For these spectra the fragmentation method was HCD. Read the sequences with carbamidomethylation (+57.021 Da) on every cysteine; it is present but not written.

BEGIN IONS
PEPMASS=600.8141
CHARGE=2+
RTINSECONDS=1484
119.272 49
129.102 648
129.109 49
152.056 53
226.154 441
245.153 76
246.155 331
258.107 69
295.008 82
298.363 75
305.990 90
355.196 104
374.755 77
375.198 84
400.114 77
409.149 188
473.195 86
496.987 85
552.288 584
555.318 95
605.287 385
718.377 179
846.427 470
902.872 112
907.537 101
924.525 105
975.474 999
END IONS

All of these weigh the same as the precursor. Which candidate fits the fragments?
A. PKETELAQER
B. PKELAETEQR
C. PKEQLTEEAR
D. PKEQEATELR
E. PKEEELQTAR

It's C: PKEQLTEEAR.

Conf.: 99%
Fragment ions: b2 (226.154), y2 (246.155), int EQ (258.107), b3 (355.196), y3 (375.198), y9^2 (552.288), y5 (605.287), y6 (718.377), y7 (846.427), y8 (975.474)